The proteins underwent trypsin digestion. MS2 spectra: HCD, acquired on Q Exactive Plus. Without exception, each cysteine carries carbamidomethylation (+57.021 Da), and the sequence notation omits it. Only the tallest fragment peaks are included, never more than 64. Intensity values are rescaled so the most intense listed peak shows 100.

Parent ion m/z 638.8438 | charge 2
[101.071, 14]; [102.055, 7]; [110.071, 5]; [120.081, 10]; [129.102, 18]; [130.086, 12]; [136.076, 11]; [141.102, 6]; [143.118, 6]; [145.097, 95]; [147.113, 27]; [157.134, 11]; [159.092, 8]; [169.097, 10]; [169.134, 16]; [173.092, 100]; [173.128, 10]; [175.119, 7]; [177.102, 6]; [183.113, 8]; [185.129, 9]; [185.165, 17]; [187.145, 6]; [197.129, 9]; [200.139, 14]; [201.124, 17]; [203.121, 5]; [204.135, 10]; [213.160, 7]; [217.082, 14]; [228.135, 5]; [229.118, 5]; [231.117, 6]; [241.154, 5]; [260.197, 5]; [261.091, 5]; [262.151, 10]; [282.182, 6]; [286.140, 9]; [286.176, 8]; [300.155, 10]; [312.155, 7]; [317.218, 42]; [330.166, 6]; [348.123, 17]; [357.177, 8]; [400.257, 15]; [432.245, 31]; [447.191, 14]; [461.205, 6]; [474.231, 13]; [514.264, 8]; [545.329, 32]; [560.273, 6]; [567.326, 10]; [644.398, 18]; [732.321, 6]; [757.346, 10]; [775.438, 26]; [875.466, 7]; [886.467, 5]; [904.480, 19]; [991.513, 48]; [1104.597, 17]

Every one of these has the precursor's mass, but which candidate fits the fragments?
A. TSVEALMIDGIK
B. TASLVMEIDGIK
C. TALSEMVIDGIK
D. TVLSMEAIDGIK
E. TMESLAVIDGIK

Pick C, TALSEMVIDGIK.

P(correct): 99%
Interpreted peaks: E immonium (102.055), y1-H2O (129.102), y1-NH3 (130.086), a2 (145.097), y1 (147.113), int AL-CO (157.134), b2 (173.092), int LS-CO (173.128), int LS-H2O (183.113), int AL (185.129), int VI-CO (185.165), int LS (201.124), int MV-CO (203.121), int VI (213.160), int SE (217.082), int ID (229.118), int MV (231.117), y2 (260.197), int EM (261.091), int IDG (286.140), b3 (286.176), int LSE-H2O (312.155), y3 (317.218), int LSE (330.166), int SEM (348.123), y4 (432.245), int SEMV (447.191), int LSEM (461.205), y5 (545.329), y6 (644.398), y7 (775.438), y8-H2O (886.467), y8 (904.480), y9 (991.513), y10 (1104.597)